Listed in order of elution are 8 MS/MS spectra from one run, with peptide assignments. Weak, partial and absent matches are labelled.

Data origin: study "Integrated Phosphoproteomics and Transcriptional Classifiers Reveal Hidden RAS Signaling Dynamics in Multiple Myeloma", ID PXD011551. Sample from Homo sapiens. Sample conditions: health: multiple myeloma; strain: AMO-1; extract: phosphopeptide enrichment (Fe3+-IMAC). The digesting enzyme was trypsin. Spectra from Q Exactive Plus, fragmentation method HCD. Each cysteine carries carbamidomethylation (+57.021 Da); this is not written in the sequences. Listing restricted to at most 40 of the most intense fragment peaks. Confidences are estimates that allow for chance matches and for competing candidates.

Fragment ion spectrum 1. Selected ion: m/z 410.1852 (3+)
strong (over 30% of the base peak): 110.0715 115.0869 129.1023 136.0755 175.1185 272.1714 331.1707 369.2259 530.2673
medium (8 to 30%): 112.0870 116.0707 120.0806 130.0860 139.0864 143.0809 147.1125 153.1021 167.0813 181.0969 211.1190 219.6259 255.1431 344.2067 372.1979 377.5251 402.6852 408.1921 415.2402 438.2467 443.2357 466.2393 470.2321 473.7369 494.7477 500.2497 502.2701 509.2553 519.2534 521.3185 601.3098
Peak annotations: {"y1 +R": 175.1185, "y2 +P": 272.1714, "y3 +P": 369.2259, "b4": 372.1979, "b5 +A": 443.2357, "b6 +S": 530.2673, "y2-NH3": 255.1431, "y4-H3PO4": 438.2467, "y4-H3PO4^2": 219.6259, "y5-H3PO4": 601.3098, "b2-NH3": 211.1190, "a5": 415.2402, "a6": 502.2701, "p-H3PO4^3": 377.5251, "Imm-R-NH3": 112.0870, "Imm-Y": 136.0755}
Sequences that fit:
1. ARGSASYS[Phospho]PPR, 90%

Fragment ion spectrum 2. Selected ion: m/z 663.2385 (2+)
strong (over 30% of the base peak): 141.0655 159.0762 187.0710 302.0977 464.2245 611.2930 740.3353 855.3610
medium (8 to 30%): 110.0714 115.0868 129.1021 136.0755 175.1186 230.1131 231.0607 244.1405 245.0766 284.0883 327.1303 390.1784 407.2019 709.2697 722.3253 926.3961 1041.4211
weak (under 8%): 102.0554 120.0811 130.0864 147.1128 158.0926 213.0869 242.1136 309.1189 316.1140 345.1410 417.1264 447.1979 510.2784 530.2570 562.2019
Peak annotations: {"y1 +R": 175.1186, "y4 +GYS[Phospho]": 562.2019, "y5 +F": 709.2697, "b2 +AD": 187.0710, "b3 +D": 302.0977, "y1-NH3": 158.0926, "y2-H3PO4": 244.1405, "y3-H3PO4": 407.2019, "y4-H3PO4": 464.2245, "y5-H3PO4": 611.2930, "y6-H3PO4": 740.3353, "y7-H3PO4": 855.3610, "y8-H3PO4": 926.3961, "y9-H3PO4": 1041.4211, "b3-H2O": 284.0883, "a2": 159.0762, "int(DD)": 231.0607, "int(DE)": 245.0766, "int(ADE)": 316.1140, "int(DDAD)": 417.1264, "Imm-E": 102.0554, "Imm-F": 120.0811, "Imm-Y": 136.0755}
Sequences that fit:
1. ADDADEFGYS[Phospho]R, 99%

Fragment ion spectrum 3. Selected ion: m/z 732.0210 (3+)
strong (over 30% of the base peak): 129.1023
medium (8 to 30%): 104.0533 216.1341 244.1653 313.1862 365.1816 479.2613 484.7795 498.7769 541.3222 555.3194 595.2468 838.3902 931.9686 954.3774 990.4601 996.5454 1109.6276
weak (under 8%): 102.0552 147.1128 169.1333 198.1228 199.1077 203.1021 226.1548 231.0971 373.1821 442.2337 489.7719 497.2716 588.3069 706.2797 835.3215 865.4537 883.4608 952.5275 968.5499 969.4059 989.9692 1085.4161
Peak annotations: {"y1 +K": 147.1128, "y2 +P": 244.1653, "y5 +PSS[Phospho]": 595.2468, "y8 +TEE": 954.3774, "y9 +M": 1085.4161, "y17^2": 989.9692, "b2 +SK": 216.1341, "b5 +SER": 588.3069, "b8 +PPT": 883.4608, "b8^2": 442.2337, "b9 +I": 996.5454, "b9^2": 498.7769, "b10 +L": 1109.6276, "b10^2": 555.3194, "y1-H2O": 129.1023, "y2-H2O": 226.1548, "y3-H3PO4": 313.1862, "y5-H3PO4": 497.2716, "y6-H2O": 706.2797, "y7-H2O": 835.3215, "b2-H2O": 198.1228, "b2-NH3": 199.1077, "b8-H2O": 865.4537, "b9-H2O^2": 489.7719, "a9": 968.5499, "int(TE-CO)": 203.1021, "int(TE)": 231.0971, "int(SER)": 373.1821, "Imm-E": 102.0552, "Imm-M": 104.0533}
Sequences that fit:
1. SKSERPPTILMTEEPSS[Phospho]PK, 95%
2. SKSERPPTILMTEEPS[Phospho]SPK, 5%
The doubt is over which residue is modified.

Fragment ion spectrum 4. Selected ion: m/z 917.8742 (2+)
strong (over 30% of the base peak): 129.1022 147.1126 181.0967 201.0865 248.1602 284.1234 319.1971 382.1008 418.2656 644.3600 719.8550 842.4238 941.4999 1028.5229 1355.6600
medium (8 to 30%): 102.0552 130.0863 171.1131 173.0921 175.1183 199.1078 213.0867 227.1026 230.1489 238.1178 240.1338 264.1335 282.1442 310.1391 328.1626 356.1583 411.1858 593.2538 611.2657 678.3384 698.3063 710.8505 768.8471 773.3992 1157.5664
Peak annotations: {"y1 +K": 147.1126, "y2 +T": 248.1602, "y3 +A": 319.1971, "y4 +V": 418.2656, "y6 +PE": 644.3600, "y7 +E": 773.3992, "b2 +AE": 201.0865, "b3 +T[Phospho]": 382.1008, "y1-H2O": 129.1022, "y1-NH3": 130.0863, "y2-H2O": 230.1489, "y8-H3PO4": 842.4238, "y9-H3PO4": 941.4999, "y10-H3PO4": 1028.5229, "y11-H3PO4": 1157.5664, "y13-H3PO4": 1355.6600, "y13-H3PO4^2": 678.3384, "y14-H3PO4^2": 768.8471, "b3-H3PO4": 284.1234, "b6-H3PO4": 611.2657, "a2": 173.0921, "int(VA)": 171.1131, "int(PT-H2O)": 181.0967, "int(PT)": 199.1078, "int(EP)": 227.1026, "Imm-E": 102.0552}
Sequences that fit:
1. AET[Phospho]PTESVS[Phospho]EPEVATK, 99%

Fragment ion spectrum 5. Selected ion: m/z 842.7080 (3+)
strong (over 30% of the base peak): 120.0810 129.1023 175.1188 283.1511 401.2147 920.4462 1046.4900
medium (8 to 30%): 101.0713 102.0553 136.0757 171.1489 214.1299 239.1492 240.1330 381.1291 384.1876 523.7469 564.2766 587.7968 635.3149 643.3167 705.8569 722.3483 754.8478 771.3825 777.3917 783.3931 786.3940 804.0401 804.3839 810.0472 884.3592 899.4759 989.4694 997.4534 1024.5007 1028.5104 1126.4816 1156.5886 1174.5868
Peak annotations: {"y1 +R": 175.1188, "y3 +PE": 401.2147, "y4 +Y": 564.2766, "y5 +A": 635.3149, "y6 +S": 722.3483, "y8 +PT": 920.4462, "b2 +RG": 214.1299, "b3 +S[Phospho]": 381.1291, "b8": 884.3592, "b9 +I": 997.4534, "b10 +E": 1126.4816, "y3-NH3": 384.1876, "y9-H3PO4": 989.4694, "y10-H3PO4": 1046.4900, "y10-H3PO4^2": 523.7469, "y11-H3PO4": 1174.5868, "y11-H3PO4^2": 587.7968, "y19-H3PO4^2": 1024.5007, "b3-H3PO4": 283.1511, "b8-H3PO4": 786.3940, "b9-H3PO4": 899.4759, "b10-H3PO4": 1028.5104, "b11-H3PO4": 1156.5886, "b14-H3PO4^2": 754.8478, "p-H3PO4^3": 810.0472, "Imm-Q": 101.0713, "Imm-E": 102.0553, "Imm-F": 120.0810, "Imm-Y": 136.0757}
Sequences that fit:
1. RGS[Phospho]PTTGFIEQKGS[Phospho]PTSAYPER, 99%

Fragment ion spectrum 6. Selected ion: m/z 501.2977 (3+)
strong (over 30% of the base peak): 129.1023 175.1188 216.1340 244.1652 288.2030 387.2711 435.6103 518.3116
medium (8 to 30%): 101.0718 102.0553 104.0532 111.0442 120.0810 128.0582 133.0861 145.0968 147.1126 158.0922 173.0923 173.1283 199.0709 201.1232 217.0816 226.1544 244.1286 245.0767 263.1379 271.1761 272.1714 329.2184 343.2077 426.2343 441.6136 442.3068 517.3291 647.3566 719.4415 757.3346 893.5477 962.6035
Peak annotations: {"y1 +K": 147.1126, "y2 +P": 244.1652, "b2 +LS": 201.1232, "b3 +K": 329.2184, "b4 +I": 442.3068, "y1-H2O": 129.1023, "y2-H2O": 226.1544, "y9-H3PO4": 962.6035, "a2": 173.1283}
Sequences that fit:
1. LSKIPST[Phospho]PKLIPK, 70%
2. LSKIPS[Phospho]TPKLIPK, 20%
The doubt is over which residue is modified.

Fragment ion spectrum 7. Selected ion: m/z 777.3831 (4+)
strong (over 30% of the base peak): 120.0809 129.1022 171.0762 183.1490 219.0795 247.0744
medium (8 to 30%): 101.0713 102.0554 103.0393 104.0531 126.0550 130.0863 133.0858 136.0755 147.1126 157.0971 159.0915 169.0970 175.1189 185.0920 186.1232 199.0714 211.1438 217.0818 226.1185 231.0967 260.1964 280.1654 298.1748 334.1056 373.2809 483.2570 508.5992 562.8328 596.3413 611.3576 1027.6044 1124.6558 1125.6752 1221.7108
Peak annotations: {"y1 +K": 147.1126, "y2 +I": 260.1964, "y3 +L": 373.2809, "y9": 1027.6044, "y10 +P": 1124.6558, "y10^2": 562.8328, "y11 +P": 1221.7108, "y11^2": 611.3576, "b2 +DM": 247.0744, "b3 +S": 334.1056, "y1-H2O": 129.1022, "y1-NH3": 130.0863, "a2": 219.0795, "int(SP-CO)": 157.0971, "int(PL-CO)": 183.1490, "int(SP)": 185.0920, "int(GK)": 186.1232, "int(SE-H2O)": 199.0714, "int(PL)": 211.1438, "int(SE)": 217.0818, "int(ET)": 231.0967, "int(SPL-H2O)": 280.1654, "int(SPL)": 298.1748, "Imm-E": 102.0554, "Imm-M": 104.0531}
Sequences that fit:
1. DMSPLSETEMALGKDVT[Phospho]PPPETEVVLIK, 35%
2. DMSPLS[Phospho]ETEMALGKDVTPPPETEVVLIK, 35%
3. DMSPLSET[Phospho]EMALGKDVTPPPETEVVLIK, 15%
The doubt is over which residue is modified.

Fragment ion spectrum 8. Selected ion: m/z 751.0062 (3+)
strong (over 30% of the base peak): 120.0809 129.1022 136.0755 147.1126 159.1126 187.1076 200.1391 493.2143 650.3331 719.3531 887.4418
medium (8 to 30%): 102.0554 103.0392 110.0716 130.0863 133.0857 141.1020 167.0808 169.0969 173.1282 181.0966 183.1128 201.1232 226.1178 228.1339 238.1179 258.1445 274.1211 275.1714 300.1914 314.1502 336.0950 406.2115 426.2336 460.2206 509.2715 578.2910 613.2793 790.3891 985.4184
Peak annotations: {"y1 +K": 147.1126, "y2 +Q": 275.1714, "y3 +M": 406.2115, "y5 +PF": 650.3331, "y8 +PAS[Phospho]": 985.4184, "y8^2": 493.2143, "b2 +SV": 187.1076, "b3 +L": 300.1914, "b4 +C": 460.2206, "y1-H2O": 129.1022, "y1-NH3": 130.0863, "y2-NH3": 258.1445, "y6-H3PO4": 719.3531, "y7-H3PO4": 790.3891, "y8-H3PO4": 887.4418, "b2-H2O": 169.0969, "a2": 159.1126, "int(IN-CO)": 200.1391, "int(IN)": 228.1339, "int(LC)": 274.1211, "int(PAS[Phospho])": 336.0950, "int(PTIN)": 426.2336, "Imm-F": 120.0809}
Sequences that fit:
1. SVLCST[Phospho]PTINIPAS[Phospho]PFMQK, 55%
2. SVLCSTPT[Phospho]INIPAS[Phospho]PFMQK, 30%
3. SVLCS[Phospho]TPTINIPAS[Phospho]PFMQK, 15%
The doubt is over which residue is modified.